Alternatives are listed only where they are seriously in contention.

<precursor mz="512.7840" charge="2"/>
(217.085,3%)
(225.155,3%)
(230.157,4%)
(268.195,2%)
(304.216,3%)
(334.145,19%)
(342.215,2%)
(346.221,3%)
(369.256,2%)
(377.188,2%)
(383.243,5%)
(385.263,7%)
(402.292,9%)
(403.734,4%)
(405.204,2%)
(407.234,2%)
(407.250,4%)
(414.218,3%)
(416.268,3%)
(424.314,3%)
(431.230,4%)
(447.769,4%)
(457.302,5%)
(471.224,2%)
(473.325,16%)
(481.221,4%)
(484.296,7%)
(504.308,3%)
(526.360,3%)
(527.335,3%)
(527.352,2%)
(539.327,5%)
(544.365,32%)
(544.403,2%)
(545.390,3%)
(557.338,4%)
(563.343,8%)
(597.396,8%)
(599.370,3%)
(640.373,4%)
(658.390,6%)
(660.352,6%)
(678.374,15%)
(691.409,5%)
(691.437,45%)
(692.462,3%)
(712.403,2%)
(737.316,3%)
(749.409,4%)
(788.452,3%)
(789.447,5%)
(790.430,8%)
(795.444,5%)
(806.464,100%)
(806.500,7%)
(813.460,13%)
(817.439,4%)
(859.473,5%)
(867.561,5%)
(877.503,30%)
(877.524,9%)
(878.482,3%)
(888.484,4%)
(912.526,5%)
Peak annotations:
b(3)+ 334.145
y(6)++ 346.221
y(3)-NH3+ 385.263
y(3)+ 402.292
y(7)++ 403.734
y(4)+ 473.325
b(4)+ 481.221
y(5)-NH3+ 527.335
y(5)+ 544.365
y(6)+ 691.437
y(7)-H2O+ 788.452
y(7)+ 806.464
y(8)+ 877.503
Rank 1: FADFAAVRK (99%)
Mods: none
Theoretical neutral mass: 1023.5502 Da
Mass error: +3.2 ppm
Matched intensity: 55%
Bond coverage: 6 of 8
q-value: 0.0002
Protein's organism: Arabidopsis thaliana
Measured neutral mass: 1023.553 Da
Order not fixed by the main ion series: V7-K9

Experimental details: This one is from Arabidopsis thaliana. Sample conditions: material: seedlings; time: 10 days; extract: anti-GFP immunoprecipitation. Proteins were proteolysed with trypsin. Spectra from timsTOF Pro, fragmentation method CID.